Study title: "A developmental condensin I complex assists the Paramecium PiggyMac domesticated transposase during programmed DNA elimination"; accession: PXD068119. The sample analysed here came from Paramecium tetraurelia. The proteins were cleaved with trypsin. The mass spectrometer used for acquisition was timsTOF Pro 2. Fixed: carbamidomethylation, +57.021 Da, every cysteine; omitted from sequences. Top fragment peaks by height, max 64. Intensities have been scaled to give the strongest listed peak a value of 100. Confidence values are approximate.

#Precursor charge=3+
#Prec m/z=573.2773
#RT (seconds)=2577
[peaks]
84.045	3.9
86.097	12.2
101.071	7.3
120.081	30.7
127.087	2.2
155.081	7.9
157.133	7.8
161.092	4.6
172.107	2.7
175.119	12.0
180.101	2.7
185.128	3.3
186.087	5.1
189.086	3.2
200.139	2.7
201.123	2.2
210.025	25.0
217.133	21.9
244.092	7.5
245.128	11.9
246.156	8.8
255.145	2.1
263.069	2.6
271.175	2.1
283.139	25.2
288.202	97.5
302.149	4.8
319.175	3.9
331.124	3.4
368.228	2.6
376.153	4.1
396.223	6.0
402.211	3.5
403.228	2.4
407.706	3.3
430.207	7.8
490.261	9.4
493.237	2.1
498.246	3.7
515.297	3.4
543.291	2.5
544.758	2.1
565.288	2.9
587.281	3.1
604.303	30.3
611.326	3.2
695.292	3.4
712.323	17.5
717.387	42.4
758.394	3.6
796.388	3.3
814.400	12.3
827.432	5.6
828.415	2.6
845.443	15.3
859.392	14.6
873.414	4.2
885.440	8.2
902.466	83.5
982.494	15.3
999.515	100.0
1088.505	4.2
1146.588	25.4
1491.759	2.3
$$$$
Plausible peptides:
- TSDQVVSQDFLHDAR (confidence 90%)
Bond coverage: 8 of 14
Protein: Glyceraldehyde-3-phosphate dehydrogenase (GSPATT00013616001, A0D552)
Protein positions: 306-320
Specificity: one end was not made by the enzyme
Order not shown by the fragments: T1-S2, D3-V6, S7-Q8, H12-D13
Peak labels: F immonium = 120.081; L/I immonium = 86.097; y1 = 175.119; y2 = 246.156; Q immonium = 101.071; a2 = 161.092; y7 = 873.414; y9 = 1088.505; Q-NH3 immonium = 84.045; y4 = 498.246; y6 = 758.394; b2 = 189.086; y5 = 611.326; y9^2 = 544.758